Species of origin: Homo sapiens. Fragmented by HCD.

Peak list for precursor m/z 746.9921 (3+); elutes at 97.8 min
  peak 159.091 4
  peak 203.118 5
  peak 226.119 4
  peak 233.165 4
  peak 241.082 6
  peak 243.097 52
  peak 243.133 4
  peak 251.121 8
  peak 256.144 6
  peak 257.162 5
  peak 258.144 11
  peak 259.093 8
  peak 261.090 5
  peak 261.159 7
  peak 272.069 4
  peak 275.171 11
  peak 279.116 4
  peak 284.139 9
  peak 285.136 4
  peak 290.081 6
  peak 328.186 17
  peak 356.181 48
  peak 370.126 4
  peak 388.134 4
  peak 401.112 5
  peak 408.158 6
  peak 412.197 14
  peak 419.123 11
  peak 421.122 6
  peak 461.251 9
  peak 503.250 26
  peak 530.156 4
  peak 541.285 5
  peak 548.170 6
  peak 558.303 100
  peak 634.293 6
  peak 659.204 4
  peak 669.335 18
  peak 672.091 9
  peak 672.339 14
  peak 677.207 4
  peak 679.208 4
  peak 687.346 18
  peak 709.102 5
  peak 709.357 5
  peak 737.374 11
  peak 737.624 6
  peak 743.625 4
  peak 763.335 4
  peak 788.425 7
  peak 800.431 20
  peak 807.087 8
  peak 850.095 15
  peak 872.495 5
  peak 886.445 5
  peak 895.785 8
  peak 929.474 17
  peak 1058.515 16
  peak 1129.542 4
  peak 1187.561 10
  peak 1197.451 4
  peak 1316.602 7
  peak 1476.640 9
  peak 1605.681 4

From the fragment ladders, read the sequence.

Given a precursor m/z of 746.9921 and a charge of 3+, the neutral mass equals 2237.954 Da.

Reading from the C-terminal end, the y series starts at water plus a proton (19.018):
y2 275.171: +256.153 = possibly K + Q (order not shown)
y3 461.251: +186.080 = W
y4 558.303: +97.052 = P
y5 687.346: +129.043 = E
y6 800.431: +113.085 = L/I
y7 929.474: +129.043 = E
y8 1058.515: +129.041 = E
y9 1187.561: +129.046 = E
y10 1316.602: +129.041 = E
y11 1476.640: +160.038 = C(+57.02)
y12 1605.681: +129.041 = E
From the last y ion to the whole peptide (MH+): 633.28 = residues not identified by this step

b series from the N-terminal end, starting value H+ (1.007):
b2 243.097: +242.090 = possibly N + Q (order not shown)
b3 356.181: +113.084 = L/I
b4 503.250: +147.069 = F
b5 634.293: +131.043 = M
b6 763.335: +129.042 = E

Combined: [242.090]LFMEC[Carbamidomethyl]EEEELEPW[256.153]. These steps give only the mass of each gap. Any L could be I.

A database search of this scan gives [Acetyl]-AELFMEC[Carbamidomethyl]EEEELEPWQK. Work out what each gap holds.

Gap 242.090 -> [Acetyl]-AE (242.090)
Gap 256.153 -> QK (256.154)
Calculated mass 2237.950 Da; observed 2237.954 Da.

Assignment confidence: 99%
Fragment assignments:
immonium W 159.091
internal-LF-CO 233.165
internal-EE-H2O 241.082
b2+ 243.097
internal-EL 243.133
internal-FM-CO 251.121
internal-PW-CO 256.144
y2-H2O+ 257.162
y2-NH3+ 258.144
internal-EE 259.093
internal-ME 261.090
internal-LF 261.159
internal-EC[Carbamidomethyl]-H2O 272.069
y2+ 275.171
internal-FM 279.116
internal-PW 284.139
internal-EC[Carbamidomethyl] 290.081
a3+ 328.186
b3+ 356.181
internal-EEE-H2O 370.126
internal-EEE 388.134
internal-EC[Carbamidomethyl]E-H2O 401.112
internal-FME 408.158
internal-PWQ 412.197
internal-EC[Carbamidomethyl]E 419.123
internal-MEC[Carbamidomethyl] 421.122
y3+ 461.251
b4+ 503.250
internal-EC[Carbamidomethyl]EE 548.170
y4+ 558.303
b5+ 634.293
y5-H2O+ 669.335
y5+ 687.346
b6+ 763.335
y6+ 800.431
y7+ 929.474
y8+ 1058.515
y9+ 1187.561
y10+ 1316.602
y11+ 1476.640
y12+ 1605.681